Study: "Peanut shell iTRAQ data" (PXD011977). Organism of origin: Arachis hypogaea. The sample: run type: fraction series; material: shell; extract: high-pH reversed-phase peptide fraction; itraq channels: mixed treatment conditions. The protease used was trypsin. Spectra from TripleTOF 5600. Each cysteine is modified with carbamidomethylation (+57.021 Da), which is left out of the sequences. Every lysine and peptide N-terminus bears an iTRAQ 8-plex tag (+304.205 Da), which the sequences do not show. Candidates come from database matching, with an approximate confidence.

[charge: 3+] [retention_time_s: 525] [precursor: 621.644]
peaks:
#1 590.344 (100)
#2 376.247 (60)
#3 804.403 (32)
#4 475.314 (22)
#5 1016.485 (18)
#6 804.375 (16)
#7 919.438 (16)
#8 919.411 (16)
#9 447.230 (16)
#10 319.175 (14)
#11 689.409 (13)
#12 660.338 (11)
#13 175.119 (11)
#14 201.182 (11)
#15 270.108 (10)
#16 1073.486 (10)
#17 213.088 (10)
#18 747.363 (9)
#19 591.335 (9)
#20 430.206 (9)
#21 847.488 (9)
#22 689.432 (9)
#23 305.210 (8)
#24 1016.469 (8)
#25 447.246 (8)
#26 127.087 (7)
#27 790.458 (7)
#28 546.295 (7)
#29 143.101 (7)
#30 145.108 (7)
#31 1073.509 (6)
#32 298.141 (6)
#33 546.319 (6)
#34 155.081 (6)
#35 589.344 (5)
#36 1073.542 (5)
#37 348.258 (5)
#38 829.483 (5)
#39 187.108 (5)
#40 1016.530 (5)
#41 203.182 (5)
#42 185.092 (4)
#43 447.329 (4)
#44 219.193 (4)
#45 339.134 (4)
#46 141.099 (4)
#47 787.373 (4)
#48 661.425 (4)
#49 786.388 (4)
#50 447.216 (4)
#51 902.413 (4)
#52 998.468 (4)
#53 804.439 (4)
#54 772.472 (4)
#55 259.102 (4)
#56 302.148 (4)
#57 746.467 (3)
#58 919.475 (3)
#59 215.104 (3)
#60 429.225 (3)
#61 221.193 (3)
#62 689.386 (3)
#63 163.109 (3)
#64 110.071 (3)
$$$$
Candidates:
1. AVDVTGPDGSNVQGSR	confident
Modified residues: only the fixed ones
Chemical formula: C69[13C]7H127N24[15N]O29
Calculated monoisotopic mass: 1861.9437 Da
Backbone bonds with an ion: 14 of 15
Source protein: Uncharacterized protein (Ahy_B03g067931, A0A445A8H5)
Protein positions: 64-79
Organism: Arachis hypogaea
Identified fragments:
- 127.087: int(GP-CO)
- 155.081: int(GP)
- 175.119: y1
- 185.092: int(PD-CO)
- 213.088: int(PD)
- 259.102: int(GSN)
- 270.108: int(GPD)
- 302.148: y3-NH3
- 305.210: intact tag
- 319.175: y3
- 348.258: a1
- 376.247: b1
- 429.225: y4-H2O
- 430.206: y4-NH3
- 447.230: y4
- 447.329: a2
- 475.314: b2
- 546.295: y5
- 590.344: b3
- 660.338: y6
- 689.409: b4
- 747.363: y7
- 786.388: y8-H2O
- 787.373: y8-NH3
- 790.458: b5
- 804.403: y8
- 829.483: b6-H2O
- 847.488: b6
- 919.411: y9
- 998.468: y10-H2O
- 1016.469: y10
- 1073.486: y11